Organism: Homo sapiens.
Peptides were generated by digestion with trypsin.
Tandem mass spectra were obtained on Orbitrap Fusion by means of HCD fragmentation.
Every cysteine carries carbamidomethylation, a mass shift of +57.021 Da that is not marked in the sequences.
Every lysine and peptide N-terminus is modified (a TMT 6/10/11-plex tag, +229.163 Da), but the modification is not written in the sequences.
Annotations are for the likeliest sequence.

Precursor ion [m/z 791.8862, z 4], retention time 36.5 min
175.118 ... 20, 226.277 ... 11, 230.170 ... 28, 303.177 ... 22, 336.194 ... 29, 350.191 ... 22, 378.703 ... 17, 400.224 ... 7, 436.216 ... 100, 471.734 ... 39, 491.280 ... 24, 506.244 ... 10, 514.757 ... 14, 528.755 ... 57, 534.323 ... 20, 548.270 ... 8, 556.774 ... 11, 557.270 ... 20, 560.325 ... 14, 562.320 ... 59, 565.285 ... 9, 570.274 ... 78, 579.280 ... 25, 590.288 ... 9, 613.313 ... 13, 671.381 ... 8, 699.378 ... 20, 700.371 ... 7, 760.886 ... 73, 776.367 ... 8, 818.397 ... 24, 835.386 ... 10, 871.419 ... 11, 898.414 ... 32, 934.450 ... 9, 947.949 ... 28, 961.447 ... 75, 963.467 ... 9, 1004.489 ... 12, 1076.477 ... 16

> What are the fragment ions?
y1 +R at 175.118 | y2 +Q at 303.177 | y5 +GTE at 590.288 | y6 +W at 776.367 | y9 +GGA at 961.447 | y10 +D at 1076.477 | y12 2+ +SK at 760.886 | y13 2+ +N(deam) at 818.397 | y14 2+ +C at 898.414 | y15 2+ +V at 947.949 | y16 2+ +I at 1004.489 | b2 +FN at 491.280 | b3 +A at 562.320 | b4 +H at 699.378 | b4 2+ at 350.191 | b5 2+ +G at 378.703 | b6 +D at 871.419 | b6 2+ at 436.216 | b7 2+ +A at 471.734 | b8 2+ +N at 528.755 | b9 2+ +T at 579.280 | b9-H2O 2+ at 570.274 | a3 at 534.323 | a4 at 671.381 | int(N(deam)SK) at 560.325 | tag ion at 230.170

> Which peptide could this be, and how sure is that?
FNAHGDANTIVCN(deam)SKDGGAWGTEQR (prob. 0.99)

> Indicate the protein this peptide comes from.
Galectin-1 (LGALS1, P09382), residues 50 to 74.

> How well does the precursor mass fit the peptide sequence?
Since the calculated m/z is 791.8860, the error works out to +0.3 ppm.